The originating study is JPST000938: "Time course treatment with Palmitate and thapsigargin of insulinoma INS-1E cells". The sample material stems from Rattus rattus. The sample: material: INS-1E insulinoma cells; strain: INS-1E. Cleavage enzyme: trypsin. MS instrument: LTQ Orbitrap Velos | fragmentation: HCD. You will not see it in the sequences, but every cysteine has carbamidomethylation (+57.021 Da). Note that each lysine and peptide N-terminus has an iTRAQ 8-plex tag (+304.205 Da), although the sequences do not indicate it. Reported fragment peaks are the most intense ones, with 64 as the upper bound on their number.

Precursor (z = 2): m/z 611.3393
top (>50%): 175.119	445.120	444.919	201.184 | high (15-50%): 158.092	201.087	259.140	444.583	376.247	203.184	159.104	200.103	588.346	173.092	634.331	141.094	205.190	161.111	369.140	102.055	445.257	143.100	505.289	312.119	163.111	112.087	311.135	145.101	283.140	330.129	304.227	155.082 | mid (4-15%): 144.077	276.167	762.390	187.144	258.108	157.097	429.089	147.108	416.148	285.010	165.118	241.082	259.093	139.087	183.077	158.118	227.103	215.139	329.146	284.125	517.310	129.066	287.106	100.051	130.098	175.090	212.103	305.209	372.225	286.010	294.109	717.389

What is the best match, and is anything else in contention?
AEEAGALTR
Confidence in the match: secure, 99%

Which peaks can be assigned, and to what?
mz,ion
175.119,y1
276.167,y2
517.310,y5
588.346,y6
717.389,y7
376.247,b1
505.289,b2
634.331,b3
762.390,b5
158.092,y1-NH3
259.140,y2-NH3
372.225,y3-NH3
200.103,internal AGA
258.108,internal EAG
312.119,internal EEA-H2O
329.146,internal EAGA
330.129,internal EEA
102.055,immonium E
112.087,immonium R-NH3
305.209,intact tag

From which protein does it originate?
Ribosome biogenesis protein BOP1 (Bop1, Q562C2, Rattus norvegicus), residues 96 to 104.